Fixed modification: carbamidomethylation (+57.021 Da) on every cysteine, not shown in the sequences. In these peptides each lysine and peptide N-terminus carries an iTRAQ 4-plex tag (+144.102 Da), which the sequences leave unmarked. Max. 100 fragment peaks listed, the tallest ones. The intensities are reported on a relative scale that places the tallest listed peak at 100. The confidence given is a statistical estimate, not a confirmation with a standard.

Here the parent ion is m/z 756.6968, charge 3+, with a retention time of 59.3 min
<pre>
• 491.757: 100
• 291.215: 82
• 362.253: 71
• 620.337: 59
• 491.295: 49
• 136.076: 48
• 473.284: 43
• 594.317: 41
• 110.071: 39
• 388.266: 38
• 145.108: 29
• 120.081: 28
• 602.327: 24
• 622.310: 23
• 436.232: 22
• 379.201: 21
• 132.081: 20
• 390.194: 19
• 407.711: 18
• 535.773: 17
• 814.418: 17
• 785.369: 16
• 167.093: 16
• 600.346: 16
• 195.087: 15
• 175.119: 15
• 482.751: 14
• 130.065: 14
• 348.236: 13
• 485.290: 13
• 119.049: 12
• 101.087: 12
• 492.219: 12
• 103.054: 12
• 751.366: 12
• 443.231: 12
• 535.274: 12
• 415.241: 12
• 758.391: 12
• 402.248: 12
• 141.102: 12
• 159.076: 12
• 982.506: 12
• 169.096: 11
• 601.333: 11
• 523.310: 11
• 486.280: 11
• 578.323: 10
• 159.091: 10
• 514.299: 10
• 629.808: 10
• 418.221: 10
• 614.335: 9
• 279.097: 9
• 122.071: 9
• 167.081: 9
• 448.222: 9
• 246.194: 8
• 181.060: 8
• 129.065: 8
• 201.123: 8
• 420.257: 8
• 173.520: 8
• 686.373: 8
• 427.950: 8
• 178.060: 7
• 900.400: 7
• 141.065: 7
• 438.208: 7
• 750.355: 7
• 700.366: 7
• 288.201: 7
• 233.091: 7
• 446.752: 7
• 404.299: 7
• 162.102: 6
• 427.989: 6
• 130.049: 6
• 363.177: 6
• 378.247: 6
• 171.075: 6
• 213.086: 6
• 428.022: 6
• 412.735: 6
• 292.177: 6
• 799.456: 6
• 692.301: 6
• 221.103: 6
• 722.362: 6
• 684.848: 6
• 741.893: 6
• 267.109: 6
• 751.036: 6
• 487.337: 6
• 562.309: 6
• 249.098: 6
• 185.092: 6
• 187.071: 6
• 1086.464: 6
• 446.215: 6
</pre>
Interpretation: FSGWYDADLSPAGHEEAK
Estimated probability: 99%
Molecular formula: C97[13C]6H146N24[15N]2O32; Calculated mass: 2267.0738 Da; Share of listed intensity explained: 64%; Backbone bonds with an ion: 15 of 17; Protein match: Phosphoglycerate mutase 1 (PGAM1, P18669); Precursor neutral mass: 2267.069 Da
Explained peaks: y1 at 291.215; y2 at 362.253; y3 at 491.295; y4 at 620.337; y5++ at 379.201; y6 at 814.418; y6++ at 407.711; y7++ at 443.231; y8 at 982.506; y8++ at 491.757; y9++ at 535.274; y12++ at 684.848; b1 at 292.177; b3 at 436.232; b4 at 622.310; b5 at 785.369; b6 at 900.400; b8 at 1086.464; y3-H2O at 473.284; y4-H2O at 602.327; y8-H2O++ at 482.751; b3-H2O at 418.221; a4 at 594.317; int. AG at 129.065; int. PA-CO at 141.102; int. DA-CO at 159.076; int. SP-H2O at 167.081; int. GH-CO at 167.093; int. PA at 169.096; int. SP at 185.092; int. DA at 187.071; int. GH at 195.087; int. LS at 201.123; int. HE-H2O at 249.098; int. HE at 267.109; int. YD at 279.097; int. PAGH at 363.177; int. PAGHE at 492.219; Imm-H at 110.071; Imm-F at 120.081; Imm-Y at 136.076; Imm-W at 159.091; tag ion at 145.108

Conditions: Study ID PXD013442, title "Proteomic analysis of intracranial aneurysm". Origin (species): Homo sapiens. Sample details: material: brain vessel tissue; groups in itraq mix: control and three intracranial aneurysm subgroups (pooled). Proteins were cut into peptides with trypsin. Mass spectrometer: LTQ Orbitrap. Fragmentation method: HCD.